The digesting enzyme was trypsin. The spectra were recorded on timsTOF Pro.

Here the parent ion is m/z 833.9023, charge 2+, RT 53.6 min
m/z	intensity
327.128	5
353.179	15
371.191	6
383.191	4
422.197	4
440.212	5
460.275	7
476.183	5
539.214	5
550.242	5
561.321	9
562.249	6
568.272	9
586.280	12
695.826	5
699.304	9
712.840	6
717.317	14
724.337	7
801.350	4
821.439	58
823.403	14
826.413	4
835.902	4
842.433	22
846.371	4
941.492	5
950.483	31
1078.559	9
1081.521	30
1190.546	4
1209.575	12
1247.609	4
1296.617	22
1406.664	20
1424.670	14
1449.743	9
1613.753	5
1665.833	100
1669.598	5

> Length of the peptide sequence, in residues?
The peptide is 14 residues long.

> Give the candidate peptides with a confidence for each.
ELQSQMEPYTAELK 99%

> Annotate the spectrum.
b3-18 = 353.179 | b3 = 371.191 | b4-18 = 440.212 | y4 = 460.275 | internal SQME = 476.183 | y5 = 561.321 | internal PYTAE = 562.249 | b5-18 = 568.272 | b5 = 586.280 | b6-18 = 699.304 | y12^2+ = 712.840 | b6 = 717.317 | y7 = 821.439 | b7 = 846.371 | y8 = 950.483 | y9 = 1081.521 | y10 = 1209.575 | y11 = 1296.617 | y12-18 = 1406.664 | y12 = 1424.670
Likely also present: DVSVWHVPNNEQLK (2+), giving b6 = 724.337 | b7 = 823.403 | y7 = 842.433 | y9 = 1078.559